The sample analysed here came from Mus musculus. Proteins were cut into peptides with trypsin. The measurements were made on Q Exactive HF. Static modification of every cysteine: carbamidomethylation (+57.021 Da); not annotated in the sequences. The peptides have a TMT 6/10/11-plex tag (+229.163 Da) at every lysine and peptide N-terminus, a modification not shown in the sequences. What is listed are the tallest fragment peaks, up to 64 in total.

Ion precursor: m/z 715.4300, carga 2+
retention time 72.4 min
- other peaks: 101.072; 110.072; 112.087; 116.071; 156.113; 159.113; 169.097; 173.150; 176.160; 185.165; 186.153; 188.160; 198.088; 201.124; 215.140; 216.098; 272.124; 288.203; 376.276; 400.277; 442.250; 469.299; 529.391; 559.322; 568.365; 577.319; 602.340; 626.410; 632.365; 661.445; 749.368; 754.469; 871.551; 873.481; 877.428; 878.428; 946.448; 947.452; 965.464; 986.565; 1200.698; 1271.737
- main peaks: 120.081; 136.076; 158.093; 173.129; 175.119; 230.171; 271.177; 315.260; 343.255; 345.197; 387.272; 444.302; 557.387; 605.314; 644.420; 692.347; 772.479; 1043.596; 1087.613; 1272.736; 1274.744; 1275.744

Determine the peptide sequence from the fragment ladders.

The precursor is at m/z 715.4300, its charge is 2+, and its neutral mass is 1428.845 Da.

Beginning at water plus a proton (19.018), read the y ions from the C-terminus:
y1 175.119: +156.101 = R
y2 288.203: +113.084 = L/I
y3 387.272: +99.069 = V
y5 559.322: +172.050 = maybe D + G; order not shown
y(n) 873.481: +314.159 = residues left unassigned
y(n) 986.565: +113.084 = L/I
y(n) 1087.613: +101.048 = T
From the final y ion to the full peptide (MH+): 342.24 = L/I with the terminal +229.16

The b ladder begins at 1.007 (a proton) and is read from the N-terminus:
b1 343.255: +342.248 = L/I with the terminal +229.16
b2 444.302: +101.047 = T
b3 557.387: +113.085 = L/I
b4 644.420: +87.033 = S
b5 772.479: +128.059 = Q
b6 871.551: +99.072 = V
b8 1043.596: +172.045 = maybe D + G; order not shown
Remainder from the last b ion to MH+ minus water: 368.25 = residues left unassigned

Sequence with mass gaps: LTLSQV<172.045>VLR. Mass does not tell L from I, so L stands for either.

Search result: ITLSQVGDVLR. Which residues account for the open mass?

172.045 = GD (calculated 172.048)
Whole peptide: calculated 1428.850 Da, measured 1428.845.

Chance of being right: 90%
Peak assignments: 175.119 is y1 +R, 288.203 is y2 +L, 387.272 is y3 +V, 559.322 is y5 +GD, 873.481 is y8 +SQV, 986.565 is y9 +L, 1087.613 is y10 +T, 343.255 is b1 +I, 444.302 is b2 +T, 557.387 is b3 +L, 644.420 is b4 +S, 772.479 is b5 +Q, 871.551 is b6 +V, 1043.596 is b8 +GD, 158.093 is y1-NH3, 271.177 is y2-NH3, 626.410 is b4-H2O, 754.469 is b5-H2O, 315.260 is a1, 529.391 is a3, 173.129 is int. LS-CO, 198.088 is int. SQ-H2O, 201.124 is int. LS, 215.140 is int. TL, 216.098 is int. SQ, 272.124 is int. VGD, 101.072 is Imm-Q, 112.087 is Imm-R-NH3, 230.171 is intact tag